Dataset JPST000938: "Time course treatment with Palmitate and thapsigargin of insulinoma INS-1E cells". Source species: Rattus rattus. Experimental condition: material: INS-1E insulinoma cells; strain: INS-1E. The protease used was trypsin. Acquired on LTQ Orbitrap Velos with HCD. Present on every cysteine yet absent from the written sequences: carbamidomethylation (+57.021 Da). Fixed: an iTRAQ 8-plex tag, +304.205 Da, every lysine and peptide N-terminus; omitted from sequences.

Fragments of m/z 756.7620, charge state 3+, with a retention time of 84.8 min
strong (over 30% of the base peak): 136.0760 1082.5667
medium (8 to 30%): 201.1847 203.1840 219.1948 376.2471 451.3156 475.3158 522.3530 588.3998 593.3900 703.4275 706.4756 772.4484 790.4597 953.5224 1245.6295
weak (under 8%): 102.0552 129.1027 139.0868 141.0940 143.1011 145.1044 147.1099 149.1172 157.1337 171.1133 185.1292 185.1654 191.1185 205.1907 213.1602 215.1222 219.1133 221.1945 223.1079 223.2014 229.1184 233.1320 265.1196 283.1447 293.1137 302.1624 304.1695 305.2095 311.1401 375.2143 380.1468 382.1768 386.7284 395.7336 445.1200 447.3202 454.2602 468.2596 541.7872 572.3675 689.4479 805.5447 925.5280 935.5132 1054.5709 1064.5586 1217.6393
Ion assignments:
mz,ion
451.3156,y1
522.3530,y2
593.3900,y3
706.4756,y4
805.5447,y5
376.2471,b1
475.3158,b2
588.3998,b3
703.4275,b4
790.4597,b5
953.5224,b6
1082.5667,b7
1245.6295,b8
689.4479,y4-NH3
772.4484,b5-H2O
935.5132,b6-H2O
1064.5586,b7-H2O
447.3202,a2
925.5280,a6
1054.5709,a7
1217.6393,a8
157.1337,LA-CO internal
171.1133,AV internal
185.1292,LA internal
185.1654,VL-CO internal
191.1185,FA-CO internal
213.1602,VL internal
219.1133,FA internal
229.1184,LD internal
265.1196,YE-CO internal
283.1447,YF-CO internal
293.1137,YE internal
311.1401,YF internal
380.1468,SYE internal
382.1768,YFA internal
102.0552,Imm-E
136.0760,Imm-Y
305.2095,tag ion
Interpretation: AVLDSYEYFAVLAAK
Confidence in the match: secure, 99%
Modifications: only the fixed ones; Chemical formula: C93[13C]14H166N22[15N]2O29; Calculated mass: 2267.2663 Da; Mass error: -0.9 ppm; Intensity explained: 79%